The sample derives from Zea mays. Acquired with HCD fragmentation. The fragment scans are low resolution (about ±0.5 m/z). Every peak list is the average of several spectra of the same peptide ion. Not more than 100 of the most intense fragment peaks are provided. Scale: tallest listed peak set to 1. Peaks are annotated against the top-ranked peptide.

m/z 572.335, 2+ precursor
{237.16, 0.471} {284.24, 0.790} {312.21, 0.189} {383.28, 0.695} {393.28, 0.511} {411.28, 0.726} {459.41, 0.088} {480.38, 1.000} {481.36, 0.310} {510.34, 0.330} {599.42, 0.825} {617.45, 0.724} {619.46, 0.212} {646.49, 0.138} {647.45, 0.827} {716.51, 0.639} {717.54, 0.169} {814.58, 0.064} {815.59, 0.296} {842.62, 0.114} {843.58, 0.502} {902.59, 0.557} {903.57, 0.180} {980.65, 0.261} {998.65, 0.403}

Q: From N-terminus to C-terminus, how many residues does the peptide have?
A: 10 residues.

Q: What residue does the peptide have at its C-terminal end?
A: It is lysine (K).

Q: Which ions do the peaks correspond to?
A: y2+ +HK 284.24 | y3+ +V 383.28 | y4+ +P 480.38 | y5+ +H 617.45 | y6+ +V 716.51 | y7+ +V 815.59 | y8+ +S 902.59 | b3-NH3+ 312.21 | b4-NH3+ 411.28 | b5-NH3+ 510.34 | b6-H2O+ 646.49 | b6-NH3+ 647.45 | b8-H2O+ 842.62 | b8-NH3+ 843.58 | b9-NH3+ 980.65 | y4+ isotope 481.36 | y6+ isotope 717.54 | y8+ isotope 903.57

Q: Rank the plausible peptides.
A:
1. QLSVVHPVHK (99%)

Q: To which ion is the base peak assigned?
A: Identity of m/z 480.38: y4+ - the last 4 residues (PVHK), charge 1+.